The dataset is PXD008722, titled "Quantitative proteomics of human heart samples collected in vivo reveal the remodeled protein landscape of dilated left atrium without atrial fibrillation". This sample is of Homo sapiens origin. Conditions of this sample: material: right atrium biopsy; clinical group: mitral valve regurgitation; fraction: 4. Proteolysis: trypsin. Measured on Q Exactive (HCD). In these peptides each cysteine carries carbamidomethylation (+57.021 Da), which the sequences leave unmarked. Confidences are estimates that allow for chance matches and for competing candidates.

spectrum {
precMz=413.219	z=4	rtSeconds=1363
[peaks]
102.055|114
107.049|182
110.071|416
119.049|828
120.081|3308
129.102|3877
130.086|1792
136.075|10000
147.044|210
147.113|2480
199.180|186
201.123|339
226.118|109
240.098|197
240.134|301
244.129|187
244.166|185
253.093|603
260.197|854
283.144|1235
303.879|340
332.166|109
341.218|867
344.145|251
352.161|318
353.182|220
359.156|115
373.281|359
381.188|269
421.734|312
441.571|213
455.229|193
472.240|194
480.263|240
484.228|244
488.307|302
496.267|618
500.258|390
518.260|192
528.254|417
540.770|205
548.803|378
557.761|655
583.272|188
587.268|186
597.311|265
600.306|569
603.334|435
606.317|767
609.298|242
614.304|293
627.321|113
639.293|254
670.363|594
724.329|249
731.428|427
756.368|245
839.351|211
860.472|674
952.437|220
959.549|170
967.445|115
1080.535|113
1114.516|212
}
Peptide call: YFKDHVEKDDIIK
Confidence: 0.99
PTMs: none
Elemental formula: C76H116N18O23
Matched intensity: 77%
From protein: Kelch-like protein 41 (KLHL41, O60662)
Organism: Homo sapiens
Precursor neutral mass: 1648.847 Da
Order not shown by the fragments: none
Fragment ions:
imm E: 102.055
imm H: 110.071
imm F: 120.081
y1-H2O: 129.102
y1-NH3: 130.086
imm Y: 136.075
y1: 147.113
int. KD: 244.129
int. DH: 253.093
y2: 260.197
a2: 283.144
int. DDI: 344.145
int. DHV: 352.161
int. KDD: 359.156
y3: 373.281
int. KDH: 381.188
y7-H2O²⁺: 421.734
int. VEKD: 472.240
y4: 488.307
y12³⁺: 496.267
int. FKDH: 528.254
y9²⁺: 548.803
y10-H2O²⁺: 597.311
y5: 603.334
y10²⁺: 606.317
b10²⁺: 639.293
y11²⁺: 670.363
y6: 731.428
y7: 860.472
y8: 959.549